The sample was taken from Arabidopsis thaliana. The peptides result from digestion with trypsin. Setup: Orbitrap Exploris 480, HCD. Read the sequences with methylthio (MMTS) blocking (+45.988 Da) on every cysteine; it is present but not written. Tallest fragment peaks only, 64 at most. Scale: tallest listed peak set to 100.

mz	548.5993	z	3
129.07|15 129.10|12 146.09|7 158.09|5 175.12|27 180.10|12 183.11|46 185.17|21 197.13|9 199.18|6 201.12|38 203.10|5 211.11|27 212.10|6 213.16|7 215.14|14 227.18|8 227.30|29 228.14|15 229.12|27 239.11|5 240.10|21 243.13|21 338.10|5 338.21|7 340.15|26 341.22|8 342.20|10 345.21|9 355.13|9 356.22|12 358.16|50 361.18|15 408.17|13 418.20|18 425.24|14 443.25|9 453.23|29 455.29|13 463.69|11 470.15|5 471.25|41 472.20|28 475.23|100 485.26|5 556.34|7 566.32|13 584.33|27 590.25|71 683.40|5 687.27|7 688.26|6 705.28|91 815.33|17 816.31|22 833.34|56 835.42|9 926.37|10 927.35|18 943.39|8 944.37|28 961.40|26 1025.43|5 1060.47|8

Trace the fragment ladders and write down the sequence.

For precursor m/z 548.5993 and charge 3+: neutral mass 1642.776 Da.

The y-ion series, read from the C-terminus, with a start of 19.018 (water plus a proton):
y1 175.12: +156.10 = R
y(n) 361.18: +186.06 = maybe W, or A + D, or E + G; order not shown
y(n) 418.20: +57.02 = G
y(n) 475.23: +57.03 = G
y(n) 590.25: +115.02 = D
y(n) 705.28: +115.03 = D
y(n) 833.34: +128.06 = Q
y(n) 961.40: +128.06 = Q
y(n) 1060.47: +99.07 = V
Last y -> MH+ (whole peptide): 583.31 = a gap that this step does not resolve

b series, read from the N-terminus, beginning at a proton (1.007):
b2 229.12: +228.11 = maybe D + L/I, or E + V, or M + P; order not shown
b3 358.16: +129.04 = E
b4 471.25: +113.09 = L/I
b5 584.33: +113.08 = L/I
b6 683.40: +99.07 = V

Putting the steps together: (228.11 Da)ELLVQQDDGG(186.06 Da)R. This is not a full sequence. Any L could be I.

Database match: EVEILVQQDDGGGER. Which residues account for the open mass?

Gap 228.11 -> EV (228.111)
Gap 186.06 -> GE (186.064)
Its calculated mass is 1642.780 Da, and the precursor gives 1642.776.

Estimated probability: 99%
Matched peaks: y1 (175.12) | y3 (361.18) | y4 (418.20) | y5 (475.23) | y6 (590.25) | y7 (705.28) | y8 (833.34) | y9 (961.40) | y10 (1060.47) | b2 (229.12) | b3 (358.16) | b4 (471.25) | b5 (584.33) | b6 (683.40) | y1-NH3 (158.09) | y7-H2O (687.27) | y7-NH3 (688.26) | y8-H2O (815.33) | y8-NH3 (816.31) | y8-H2O++ (408.17) | y9-H2O (943.39) | y9-NH3 (944.37) | y9-H2O++ (472.20) | b2-H2O (211.11) | b3-H2O (340.15) | b4-H2O (453.23) | b5-H2O (566.32) | a2 (201.12) | a4 (443.25) | a5 (556.34) | internal LV-CO (185.17) | internal IL-CO (199.18) | internal LV (213.16) | internal EI-CO (215.14) | internal IL (227.18) | internal VQ (228.14) | internal EI (243.13) | internal EIL-H2O (338.21) | internal LVQ (341.22) | internal VEI (342.20) | internal EIL (356.22) | internal VEIL (455.29)